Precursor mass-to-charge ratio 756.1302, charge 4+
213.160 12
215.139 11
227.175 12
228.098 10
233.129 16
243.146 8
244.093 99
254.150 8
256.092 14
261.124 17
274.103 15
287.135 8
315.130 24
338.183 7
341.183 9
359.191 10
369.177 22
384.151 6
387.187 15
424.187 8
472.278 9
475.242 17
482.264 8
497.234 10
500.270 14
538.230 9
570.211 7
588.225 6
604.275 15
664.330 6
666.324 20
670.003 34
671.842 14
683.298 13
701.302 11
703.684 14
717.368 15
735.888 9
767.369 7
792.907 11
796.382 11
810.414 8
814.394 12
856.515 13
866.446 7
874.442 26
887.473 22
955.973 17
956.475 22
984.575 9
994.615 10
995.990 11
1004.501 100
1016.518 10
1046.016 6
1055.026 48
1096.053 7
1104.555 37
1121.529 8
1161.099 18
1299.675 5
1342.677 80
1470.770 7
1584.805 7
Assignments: 338.183 y2 +YR, 475.242 y3 +H, 717.368 y5 +LE, 359.191 y5 2+, 887.473 y7 +GL, 1016.518 y8 +E, 1342.677 y11 +PTQ, 671.842 y11 2+, 1470.770 y12 +K, 735.888 y12 2+, 1584.805 y13 +N, 792.907 y13 2+, 874.442 y14 2+ +Y, 955.973 y15 2+ +Y, 1004.501 y16 2+ +P, 670.003 y16 3+, 1055.026 y17 2+ +T, 703.684 y17 3+, 1104.555 y18 2+ +V, 1161.099 y19 2+ +I, 244.093 b3 +DAG, 315.130 b4 +A, 588.225 b7 +DGT, 814.394 b9 +LI, 995.990 y16-NH3 2+, 1046.016 y17-H2O 2+, 1096.053 y18-NH3 2+, 570.211 b7-H2O, 683.298 b8-H2O, 796.382 b9-H2O, 287.135 a4, 213.160 internal IV, 215.139 internal TL, 227.175 internal LI, 233.129 internal PY-CO, 243.146 internal NK, 256.092 internal DGT-H2O, 261.124 internal PY, 274.103 internal DGT, 387.187 internal DGTL, 424.187 internal PYY, 538.230 internal PYYN, 666.324 internal PYYNK, 956.475 y15 2+ M+1
Peptide: DAGADGTLIVTPYYNKPTQEGLLEHYR, probability 99%
Theoretical neutral mass: 3020.4880 Da
Bonds covered: 17 of 26
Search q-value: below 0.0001
Taxon: Myxococcus xanthus
Observed mass: 3020.492 Da

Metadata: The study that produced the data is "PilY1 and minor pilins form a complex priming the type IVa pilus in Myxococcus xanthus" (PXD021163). Sample species: Myxococcus xanthus DK 1622. Sample conditions: strain: DK1622 derivative. Digestion of the proteins employed trypsin. Data acquired on Q Exactive.